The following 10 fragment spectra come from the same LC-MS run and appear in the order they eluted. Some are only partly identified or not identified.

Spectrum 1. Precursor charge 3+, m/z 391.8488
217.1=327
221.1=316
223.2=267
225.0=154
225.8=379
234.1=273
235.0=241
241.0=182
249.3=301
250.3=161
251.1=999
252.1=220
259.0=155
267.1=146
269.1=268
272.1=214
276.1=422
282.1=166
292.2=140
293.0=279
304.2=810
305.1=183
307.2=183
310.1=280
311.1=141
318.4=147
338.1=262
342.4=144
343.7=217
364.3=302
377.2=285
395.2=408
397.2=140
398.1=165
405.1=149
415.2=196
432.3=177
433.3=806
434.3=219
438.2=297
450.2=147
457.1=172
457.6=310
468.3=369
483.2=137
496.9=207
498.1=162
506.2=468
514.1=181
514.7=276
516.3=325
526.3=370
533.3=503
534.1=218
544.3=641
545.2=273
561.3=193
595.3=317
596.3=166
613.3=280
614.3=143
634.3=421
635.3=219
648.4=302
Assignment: IHSGMSQEER
Reliability: 0.99
Mods: none
Elemental formula: C46H76N16O18S
Annotated peaks:
a2	223.2
b2	251.1
y2	304.2
b6(2+)	307.2
b3	338.1
b4-H2O	377.2
b4	395.2
y3-H2O	415.2
y3	433.3
y3 isotope	434.3
b5	526.3
y4	561.3
b6	613.3
b6 isotope	614.3
y5	648.4

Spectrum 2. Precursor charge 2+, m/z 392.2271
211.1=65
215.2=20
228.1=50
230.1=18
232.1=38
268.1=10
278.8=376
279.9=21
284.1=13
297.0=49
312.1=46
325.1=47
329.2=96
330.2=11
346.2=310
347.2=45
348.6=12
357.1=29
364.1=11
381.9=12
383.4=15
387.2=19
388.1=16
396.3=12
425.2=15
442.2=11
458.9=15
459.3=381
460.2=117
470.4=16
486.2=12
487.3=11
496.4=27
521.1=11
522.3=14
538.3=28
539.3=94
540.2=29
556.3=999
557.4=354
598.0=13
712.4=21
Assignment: AGVPLNGR
Reliability: 0.99
Mods: none
Elemental formula: C33H58N12O10
Source protein: Subtilisin-like protease SBT1.6 (SBT1.6, O49607)
Taxon: Arabidopsis thaliana
Annotated peaks:
b3-NH3	211.1
y2-NH3	215.2
b3	228.1
y2	232.1
y5(2+)	278.8
b4	325.1
y3-NH3	329.2
y3	346.2
y4	459.3
y4 isotope	460.2
y5-H2O	538.3
y5-NH3	539.3
y5-NH3 isotope	540.2
y5	556.3
y5 isotope	557.4
y7	712.4

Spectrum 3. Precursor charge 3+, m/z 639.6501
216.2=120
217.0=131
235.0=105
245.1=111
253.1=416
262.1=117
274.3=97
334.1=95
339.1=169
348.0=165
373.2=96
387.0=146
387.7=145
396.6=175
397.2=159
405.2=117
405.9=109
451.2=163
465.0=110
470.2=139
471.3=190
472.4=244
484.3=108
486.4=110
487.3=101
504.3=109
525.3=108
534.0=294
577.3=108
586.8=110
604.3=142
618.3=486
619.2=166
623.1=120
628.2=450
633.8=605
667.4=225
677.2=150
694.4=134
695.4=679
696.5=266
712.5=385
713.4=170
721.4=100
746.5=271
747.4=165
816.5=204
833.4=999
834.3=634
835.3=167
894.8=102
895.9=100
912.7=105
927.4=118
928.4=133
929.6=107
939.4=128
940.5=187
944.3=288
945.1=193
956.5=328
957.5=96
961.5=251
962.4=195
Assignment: QWRPGSPFQSQNETVR
Reliability: 0.99
Mods: none
Elemental formula: C83H125N27O26
Annotated peaks:
y4(2+)	253.1
y2	274.3
b7(2+)	405.2
b3	471.3
y4	504.3
y5	618.3
y5 isotope	619.2
prec-H2O(3+)	633.8
b6-H2O	694.4
b6-NH3	695.4
b6-NH3 isotope	696.5
b6	712.5
b6 isotope	713.4
y6	746.5
y6 isotope	747.4
y7-NH3	816.5
y7	833.4
y7 isotope	834.3
b8	956.5
b8 isotope	957.5
y8	961.5
y8 isotope	962.4

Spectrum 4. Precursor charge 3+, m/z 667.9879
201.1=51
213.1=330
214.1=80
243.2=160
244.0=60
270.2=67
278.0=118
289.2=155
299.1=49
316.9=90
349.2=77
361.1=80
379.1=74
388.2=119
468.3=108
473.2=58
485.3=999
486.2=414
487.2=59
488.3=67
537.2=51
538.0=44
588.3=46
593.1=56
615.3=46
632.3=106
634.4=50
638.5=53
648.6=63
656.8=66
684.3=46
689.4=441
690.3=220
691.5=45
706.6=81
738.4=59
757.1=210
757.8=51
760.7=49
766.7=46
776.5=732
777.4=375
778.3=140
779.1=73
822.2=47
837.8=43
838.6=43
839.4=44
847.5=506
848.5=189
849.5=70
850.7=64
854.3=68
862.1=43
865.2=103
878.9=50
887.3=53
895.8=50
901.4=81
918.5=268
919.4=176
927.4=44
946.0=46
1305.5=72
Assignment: AEM[+15.9949]GVEGTPPPASKSGDEPK isolated at M+2
Reliability: 0.60
Runners-up: something unlisted (prob. 0.40)
Annotated peaks:
b2	201.1
y6(2+)	316.9
y4	488.3
y6	632.3
y14(2+)	684.3
b16(2+)	757.1
y8	847.5
y8 isotope	848.5
b18(2+)	878.9
y9-NH3	901.4
y9	918.5
y9 isotope	919.4
b19(2+)	927.4

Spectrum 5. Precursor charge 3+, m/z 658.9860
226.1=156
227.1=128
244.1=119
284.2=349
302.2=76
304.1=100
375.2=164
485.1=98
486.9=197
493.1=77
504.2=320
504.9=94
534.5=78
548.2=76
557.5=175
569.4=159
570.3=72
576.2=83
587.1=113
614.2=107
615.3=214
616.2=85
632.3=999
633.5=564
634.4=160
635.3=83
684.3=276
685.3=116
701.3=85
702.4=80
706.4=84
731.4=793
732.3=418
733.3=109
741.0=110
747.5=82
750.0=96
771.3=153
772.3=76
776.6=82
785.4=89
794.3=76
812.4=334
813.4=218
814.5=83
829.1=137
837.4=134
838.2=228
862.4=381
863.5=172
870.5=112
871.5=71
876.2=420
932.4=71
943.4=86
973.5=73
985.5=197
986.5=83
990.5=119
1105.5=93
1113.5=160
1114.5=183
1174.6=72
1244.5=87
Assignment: STLPKDEVDQMVQEAER
Reliability: 0.99
Mods: none
Elemental formula: C81H135N23O32S
Annotated peaks:
b3-H2O	284.2
b3	302.2
y2	304.1
y3	375.2
y8-H2O(2+)	486.9
b9(2+)	493.1
y4	504.2
b10-H2O(2+)	548.2
b10(2+)	557.5
y5-NH3	615.3
y5-NH3 isotope	616.2
y5	632.3
y6	731.4
y6 isotope	732.3
b7	771.3
b7 isotope	772.3
y14(2+)	837.4
y7	862.4
y7 isotope	863.5
b8	870.5
b8 isotope	871.5
y8-NH3	973.5
b9	985.5
b9 isotope	986.5
y8	990.5
y9	1105.5
b10	1113.5
b11	1244.5

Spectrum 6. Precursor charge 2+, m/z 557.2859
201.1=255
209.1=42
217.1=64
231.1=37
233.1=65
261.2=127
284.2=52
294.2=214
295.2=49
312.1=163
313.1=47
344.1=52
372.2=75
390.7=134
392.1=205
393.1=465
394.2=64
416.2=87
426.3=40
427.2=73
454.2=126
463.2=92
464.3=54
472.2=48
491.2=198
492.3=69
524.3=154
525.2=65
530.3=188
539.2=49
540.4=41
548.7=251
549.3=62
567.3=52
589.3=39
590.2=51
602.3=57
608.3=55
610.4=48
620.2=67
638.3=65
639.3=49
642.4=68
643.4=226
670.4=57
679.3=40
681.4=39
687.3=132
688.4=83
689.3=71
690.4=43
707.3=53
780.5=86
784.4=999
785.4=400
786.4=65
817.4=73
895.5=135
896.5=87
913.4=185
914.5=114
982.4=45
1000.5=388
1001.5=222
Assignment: LSEPYMVFK
Reliability: 0.99
Mods: none
Elemental formula: C53H80N10O14S
Annotated peaks:
b2	201.1
y2	294.2
b3-H2O	312.1
y5(2+)	344.1
y3	393.1
y3 isotope	394.2
b4	427.2
y4	524.3
y4 isotope	525.2
b5	590.2
y5	687.3
y6	784.4
y6 isotope	785.4
y7-H2O	895.5
y7-H2O isotope	896.5
y7	913.4
y7 isotope	914.5
y8-H2O	982.4
y8	1000.5
y8 isotope	1001.5

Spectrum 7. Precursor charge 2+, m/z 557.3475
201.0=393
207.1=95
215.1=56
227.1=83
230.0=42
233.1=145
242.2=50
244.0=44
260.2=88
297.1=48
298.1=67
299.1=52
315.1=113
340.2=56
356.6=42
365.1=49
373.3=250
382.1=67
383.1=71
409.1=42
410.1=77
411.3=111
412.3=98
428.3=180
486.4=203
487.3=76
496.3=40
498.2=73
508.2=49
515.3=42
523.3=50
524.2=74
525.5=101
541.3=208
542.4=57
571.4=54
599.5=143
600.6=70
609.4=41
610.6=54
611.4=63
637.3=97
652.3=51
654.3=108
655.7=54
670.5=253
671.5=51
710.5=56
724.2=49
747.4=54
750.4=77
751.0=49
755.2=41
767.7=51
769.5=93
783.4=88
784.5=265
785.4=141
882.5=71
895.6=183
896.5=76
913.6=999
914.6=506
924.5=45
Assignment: SIENALIILK
Reliability: 0.99
Mods: none
Elemental formula: C51H92N12O15
Annotated peaks:
b2	201.0
y2-H2O	242.2
y2	260.2
y3	373.3
y4	486.4
b5-NH3	498.2
b5	515.3
y5	599.5
y5 isotope	600.6
b6-NH3	611.4
y6	670.5
y6 isotope	671.5
y7	784.5
y7 isotope	785.4
y8-H2O	895.6
y8	913.6
y8 isotope	914.6

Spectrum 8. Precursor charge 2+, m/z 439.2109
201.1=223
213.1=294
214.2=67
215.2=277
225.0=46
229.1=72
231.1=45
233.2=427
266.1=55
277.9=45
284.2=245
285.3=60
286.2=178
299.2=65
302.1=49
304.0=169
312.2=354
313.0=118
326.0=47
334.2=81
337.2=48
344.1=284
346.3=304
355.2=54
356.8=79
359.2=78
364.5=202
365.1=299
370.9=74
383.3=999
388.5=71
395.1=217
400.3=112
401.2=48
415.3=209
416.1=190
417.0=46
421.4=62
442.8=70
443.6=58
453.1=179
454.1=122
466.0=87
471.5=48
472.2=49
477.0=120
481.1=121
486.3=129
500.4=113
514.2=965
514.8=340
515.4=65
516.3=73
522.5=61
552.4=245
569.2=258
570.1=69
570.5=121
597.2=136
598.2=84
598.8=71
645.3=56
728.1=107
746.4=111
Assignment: MPDVAMTL
Reliability: 0.98
Mods: none
Elemental formula: C37H64N8O12S2
Annotated peaks:
a2	201.1
y2-H2O	215.2
b2	229.1
y2	233.2
b3-H2O	326.0
b3	344.1
b5	514.2
y5-H2O	516.3
b6	645.3
y7 or b7	746.4

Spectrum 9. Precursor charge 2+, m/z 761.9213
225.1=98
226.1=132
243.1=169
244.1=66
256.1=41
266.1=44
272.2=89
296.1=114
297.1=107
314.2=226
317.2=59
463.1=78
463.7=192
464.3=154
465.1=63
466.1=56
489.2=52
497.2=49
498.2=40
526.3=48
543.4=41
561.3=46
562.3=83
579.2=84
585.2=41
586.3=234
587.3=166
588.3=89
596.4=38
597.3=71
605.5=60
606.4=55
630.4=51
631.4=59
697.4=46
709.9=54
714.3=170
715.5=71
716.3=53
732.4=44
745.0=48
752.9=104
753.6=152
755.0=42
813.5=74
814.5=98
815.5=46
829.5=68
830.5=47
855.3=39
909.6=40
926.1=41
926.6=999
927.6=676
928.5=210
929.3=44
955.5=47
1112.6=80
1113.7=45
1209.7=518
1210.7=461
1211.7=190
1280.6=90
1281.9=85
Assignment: QNAPSVPPFLSLPR
Reliability: 0.99
Mods: none
Elemental formula: C70H111N19O19
Annotated peaks:
b2-H2O	225.1
b2-NH3	226.1
b2	243.1
y2	272.2
b3-H2O	296.1
b3	314.2
y8(2+)	463.7
b5	498.2
b6-H2O	579.2
b6	597.3
y11(2+)	605.5
y6	732.4
prec-H2O(2+)	752.9
y7	829.5
y7 isotope	830.5
y8-NH3	909.6
y8	926.6
y8 isotope	927.6
y10	1112.6
y10 isotope	1113.7
y11	1209.7
y11 isotope	1210.7
y12	1280.6

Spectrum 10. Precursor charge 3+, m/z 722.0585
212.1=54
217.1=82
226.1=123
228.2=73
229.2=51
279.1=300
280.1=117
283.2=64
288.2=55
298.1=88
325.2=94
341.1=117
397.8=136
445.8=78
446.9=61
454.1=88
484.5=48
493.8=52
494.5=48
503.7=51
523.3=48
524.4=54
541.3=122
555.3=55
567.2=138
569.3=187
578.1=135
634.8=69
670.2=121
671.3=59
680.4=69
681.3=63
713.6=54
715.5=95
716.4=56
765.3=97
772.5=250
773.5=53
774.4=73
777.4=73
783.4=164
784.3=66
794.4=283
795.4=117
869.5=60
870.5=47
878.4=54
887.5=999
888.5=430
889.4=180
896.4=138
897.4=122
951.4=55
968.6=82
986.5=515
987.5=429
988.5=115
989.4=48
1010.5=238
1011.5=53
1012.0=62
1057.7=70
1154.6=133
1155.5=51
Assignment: TDPQVELINPAVN[+0.9840]GTINVLR
Reliability: 0.90
Runners-up: TDPQVELINPAVNGTIN[+0.9840]VLR (prob. 0.05)
Mods: deamidation on N13
Elemental formula: C94H158N26O32
Annotated peaks (top candidate):
b2	217.1
y2	288.2
y9(2+)	493.8
b5-H2O	523.3
b5	541.3
y11-NH3(2+) or y11-H2O(2+)	569.3
y11(2+)	578.1
y12(2+)	634.8
b6	670.2
b6 isotope	671.3
y6	715.5
y6 isotope	716.4
b7-H2O	765.3
y7	772.5
y7 isotope	773.5
b7	783.4
b7 isotope	784.3
y8-H2O	869.5
b8-H2O	878.4
y8	887.5
y8 isotope	888.5
b8	896.4
y9-H2O	968.6
y9	986.5
b9	1010.5
b9 isotope	1011.5
y10	1057.7
y11	1154.6
y11 isotope	1155.5

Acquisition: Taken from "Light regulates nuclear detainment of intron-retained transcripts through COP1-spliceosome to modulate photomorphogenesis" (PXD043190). Taxon: Arabidopsis thaliana. Recorded for this sample: genotype: DCS6 overexpression (YFP tag); treatment: immunoprecipitation bait DCS6 (YFP tag). Proteins were cut into peptides with trypsin. Instrument: Orbitrap Fusion, HCD. Fragment m/z values are accurate only to about 0.5.